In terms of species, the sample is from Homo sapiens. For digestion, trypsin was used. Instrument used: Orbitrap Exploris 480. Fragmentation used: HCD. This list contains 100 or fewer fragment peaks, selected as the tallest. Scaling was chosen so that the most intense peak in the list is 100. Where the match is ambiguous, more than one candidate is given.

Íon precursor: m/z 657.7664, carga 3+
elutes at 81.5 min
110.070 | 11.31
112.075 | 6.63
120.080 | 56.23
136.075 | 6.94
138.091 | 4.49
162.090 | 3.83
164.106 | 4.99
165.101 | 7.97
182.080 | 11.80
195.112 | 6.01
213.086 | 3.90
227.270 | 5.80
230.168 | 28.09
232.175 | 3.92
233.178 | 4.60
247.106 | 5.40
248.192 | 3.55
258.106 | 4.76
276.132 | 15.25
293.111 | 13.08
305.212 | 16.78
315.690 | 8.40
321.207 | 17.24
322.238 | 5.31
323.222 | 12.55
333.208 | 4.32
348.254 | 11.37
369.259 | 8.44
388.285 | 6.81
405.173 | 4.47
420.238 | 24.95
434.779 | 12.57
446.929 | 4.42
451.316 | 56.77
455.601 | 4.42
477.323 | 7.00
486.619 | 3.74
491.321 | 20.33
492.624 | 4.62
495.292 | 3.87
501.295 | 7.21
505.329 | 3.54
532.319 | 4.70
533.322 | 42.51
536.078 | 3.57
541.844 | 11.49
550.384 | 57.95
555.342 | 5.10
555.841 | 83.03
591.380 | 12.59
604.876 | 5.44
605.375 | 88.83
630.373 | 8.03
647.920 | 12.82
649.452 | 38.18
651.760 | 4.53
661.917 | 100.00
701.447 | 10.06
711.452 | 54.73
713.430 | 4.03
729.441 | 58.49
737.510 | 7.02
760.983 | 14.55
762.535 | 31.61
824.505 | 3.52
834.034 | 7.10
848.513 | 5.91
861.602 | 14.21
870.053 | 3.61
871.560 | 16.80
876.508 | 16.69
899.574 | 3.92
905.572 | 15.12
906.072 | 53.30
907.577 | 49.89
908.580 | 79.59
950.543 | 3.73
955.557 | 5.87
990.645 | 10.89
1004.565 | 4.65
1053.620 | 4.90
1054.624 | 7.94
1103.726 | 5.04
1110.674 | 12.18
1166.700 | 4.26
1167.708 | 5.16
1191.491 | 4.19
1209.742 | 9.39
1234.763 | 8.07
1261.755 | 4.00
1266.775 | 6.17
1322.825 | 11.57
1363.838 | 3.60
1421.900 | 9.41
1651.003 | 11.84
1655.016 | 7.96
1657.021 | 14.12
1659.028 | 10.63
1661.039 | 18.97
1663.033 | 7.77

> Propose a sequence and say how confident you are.
(tmtpro)-K(tmtpro)MLEVLVVK(tmtpro), probability 99%

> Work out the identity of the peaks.
305.212 [intact tag], 369.259 [b1++], 434.779 [b2++], 451.316 [y1+], 491.321 [b3++], 550.384 [y2+], 555.841 [b4++], 605.375 [b5++], 649.452 [y3+], 651.760 [precursor-H2O+++], 661.917 [b6++], 711.452 [b7++], 737.510 [b1+], 760.983 [b8++], 762.535 [y4+], 861.602 [y5+], 990.645 [y6+], 1103.726 [y7+], 1110.674 [b4+], 1209.742 [b5+], 1234.763 [y8+], 1322.825 [b6+], 1421.900 [b7+]

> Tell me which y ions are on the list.
y1, y2, y3, y4, y5, y6, y7 and y8.